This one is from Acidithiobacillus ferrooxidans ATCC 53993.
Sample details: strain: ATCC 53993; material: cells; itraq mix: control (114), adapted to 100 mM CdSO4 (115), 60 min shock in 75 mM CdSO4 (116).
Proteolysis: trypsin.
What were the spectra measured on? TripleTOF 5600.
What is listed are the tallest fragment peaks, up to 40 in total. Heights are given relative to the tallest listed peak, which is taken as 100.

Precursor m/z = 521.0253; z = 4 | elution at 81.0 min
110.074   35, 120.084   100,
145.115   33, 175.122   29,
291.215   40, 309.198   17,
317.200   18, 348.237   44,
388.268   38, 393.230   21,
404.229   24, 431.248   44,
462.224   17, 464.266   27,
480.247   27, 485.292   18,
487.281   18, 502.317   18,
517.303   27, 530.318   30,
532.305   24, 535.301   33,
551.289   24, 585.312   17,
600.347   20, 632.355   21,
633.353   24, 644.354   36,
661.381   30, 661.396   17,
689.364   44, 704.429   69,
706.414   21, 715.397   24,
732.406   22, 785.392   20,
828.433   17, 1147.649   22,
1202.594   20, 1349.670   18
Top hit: [iTRAQ4plex]-FRVNAFNQDRGPAAAFR (confident)
Modified residues: an iTRAQ 4-plex tag on the N-terminus | Chemical formula: C90[13C]3H141N30[15N]O24 | Calculated monoisotopic mass: 2080.0837 Da | Precursor mass error: -5.6 ppm | Explained intensity: 42% | Cleavages seen: 9 of 16 | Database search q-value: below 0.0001 | Observed mass: 2080.072 Da
Peak annotations: 120.084 -> F immonium | 431.248 -> b2-NH3+ | 689.364 -> y7+ | 644.354 -> b4-NH3+ | 535.301 -> y5+ | 530.318 -> b3-NH3+ | 175.122 -> y1+ | 464.266 -> y4+ | 715.397 -> b5-NH3+ | 632.355 -> y6+ | 393.230 -> y3+ | 1202.594 -> y11+ | 1349.670 -> y12+ | 661.396 -> b4+ | 828.433 -> y8-NH3+